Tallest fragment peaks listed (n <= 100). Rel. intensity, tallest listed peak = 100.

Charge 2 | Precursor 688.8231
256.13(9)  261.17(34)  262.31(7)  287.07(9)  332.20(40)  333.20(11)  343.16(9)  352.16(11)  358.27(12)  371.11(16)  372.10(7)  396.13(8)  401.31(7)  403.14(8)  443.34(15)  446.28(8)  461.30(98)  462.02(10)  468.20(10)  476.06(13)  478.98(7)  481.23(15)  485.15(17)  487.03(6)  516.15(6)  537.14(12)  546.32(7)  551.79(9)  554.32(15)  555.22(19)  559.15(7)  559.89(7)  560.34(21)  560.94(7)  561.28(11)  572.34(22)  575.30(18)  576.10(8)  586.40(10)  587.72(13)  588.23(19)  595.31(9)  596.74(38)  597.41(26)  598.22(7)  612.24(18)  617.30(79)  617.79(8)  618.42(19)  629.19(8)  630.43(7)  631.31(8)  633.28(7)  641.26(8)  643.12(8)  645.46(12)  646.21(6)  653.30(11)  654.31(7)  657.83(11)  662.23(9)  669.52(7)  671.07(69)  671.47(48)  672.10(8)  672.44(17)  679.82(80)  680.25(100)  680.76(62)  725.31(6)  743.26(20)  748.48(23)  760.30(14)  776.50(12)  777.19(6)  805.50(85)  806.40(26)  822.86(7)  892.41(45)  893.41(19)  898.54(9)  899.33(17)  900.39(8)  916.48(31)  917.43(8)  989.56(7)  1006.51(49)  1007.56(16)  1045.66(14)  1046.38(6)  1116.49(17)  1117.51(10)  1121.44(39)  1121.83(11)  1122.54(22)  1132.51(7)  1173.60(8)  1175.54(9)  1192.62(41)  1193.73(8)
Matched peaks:
261.17 → y(3) +GGK
332.20 → y(4) +A
461.30 → y(5) +E
560.34 → y(6) +V
617.30 → y(7) +G
748.48 → y(8) +M
805.50 → y(9) +G
892.41 → y(10) +S
1006.51 → y(11) +N
1121.44 → y(12) +D
1192.62 → y(13) +A
596.74 → y(13)²⁺
256.13 → b(3) +ALA
371.11 → b(4) +D
485.15 → b(5) +N
572.34 → b(6) +S
629.19 → b(7) +G
760.30 → b(8) +M
916.48 → b(10) +GV
1116.49 → b(12) +EA
1173.60 → b(13) +G
989.56 → y(11)-NH3
1175.54 → y(13)-NH3
468.20 → b(5)-NH3
554.32 → b(6)-H2O
555.22 → b(6)-NH3
612.24 → b(7)-NH3
743.26 → b(8)-NH3
898.54 → b(10)-H2O
343.16 → a(4)
680.25 → precursor-H2O²⁺
806.40 → y(9) iso1
893.41 → y(10) iso1
917.43 → b(10) iso1
1007.56 → y(11) iso1
1117.51 → b(12) iso1
1193.73 → y(13) iso1
Peptide call: ALADNSGMGVEAGGK
Certainty: confident, 99%
Modifications: none
Chemical formula: C55H93N17O22S
Monoisotopic mass: 1375.6402 Da
Precursor error: -6.2 ppm
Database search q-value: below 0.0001
Protein match: Gamma-butyrobetaine hydroxylase-like N-terminal domain-containing protein (AB1Y20_012948, A0AB34IM76)
Protein's organism: Prymnesium parvum
Precursor neutral mass: 1375.632 Da

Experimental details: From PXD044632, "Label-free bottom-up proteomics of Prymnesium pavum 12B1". Biological source: Prymnesium parvum. Sample details: strain: 12B1; material: lyophilized cell pellet; extract: tryptic peptides (urea/SDS lysate). Protease used: trypsin. Instrument used: Orbitrap Fusion. Fragmentation used: CID. The fragment scans are low resolution (about ±0.5 m/z).